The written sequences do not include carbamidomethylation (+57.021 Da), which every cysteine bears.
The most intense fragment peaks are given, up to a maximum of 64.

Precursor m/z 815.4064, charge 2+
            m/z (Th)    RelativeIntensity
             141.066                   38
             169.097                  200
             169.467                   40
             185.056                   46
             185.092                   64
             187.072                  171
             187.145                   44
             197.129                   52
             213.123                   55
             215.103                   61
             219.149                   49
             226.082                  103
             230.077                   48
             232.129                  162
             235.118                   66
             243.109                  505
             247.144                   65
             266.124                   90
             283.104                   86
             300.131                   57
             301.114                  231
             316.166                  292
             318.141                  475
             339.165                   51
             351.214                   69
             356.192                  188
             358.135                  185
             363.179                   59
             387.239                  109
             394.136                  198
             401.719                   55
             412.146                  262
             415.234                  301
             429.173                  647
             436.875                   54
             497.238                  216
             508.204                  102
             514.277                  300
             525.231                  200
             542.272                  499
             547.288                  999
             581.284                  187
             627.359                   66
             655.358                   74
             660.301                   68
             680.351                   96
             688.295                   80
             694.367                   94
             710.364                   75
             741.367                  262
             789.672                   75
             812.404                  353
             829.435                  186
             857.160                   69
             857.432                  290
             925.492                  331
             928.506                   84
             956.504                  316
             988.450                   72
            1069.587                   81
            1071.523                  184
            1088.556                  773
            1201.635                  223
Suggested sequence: ADNQIYIAGHPAFVN
Estimated confidence: high
Mods: none
Formula: C74H108N20O22
Calculated mass: 1628.7947 Da
Error: +2.2 ppm
Backbone bonds with an ion: 9 of 14
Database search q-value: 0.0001
Protein's organism: Mus musculus
Residues whose order the peaks leave open: A1-D2, G9-H10, P11-F13, V14-N15
Fragment assignments: 547.288 y5 | 1088.556 y10 | 429.173 b4 | 243.109 NQ internal | 812.404 y8 | 925.492 y9 | 415.234 PAFV internal | 316.166 PAF internal | 412.146 b4-NH3 | 741.367 y7 | 301.114 b3 | 1201.635 y11 | 525.231 b5-NH3 | 169.097 PA internal | 356.192 NQI internal | 358.135 DNQ internal | 1071.523 y10-NH3 | 187.072 b2 | 232.129 y2 | 266.124 AGH internal | 283.104 b3-H2O | 688.295 b6-NH3 | 235.118 HP internal | 247.144 FV internal | 215.103 y2-NH3 | 363.179 AGHP internal | 219.149 FV-CO internal | 230.077 DN internal

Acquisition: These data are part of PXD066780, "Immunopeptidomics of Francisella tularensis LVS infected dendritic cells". Enzyme field: none; sample not digested. Spectrometer: Q Exactive.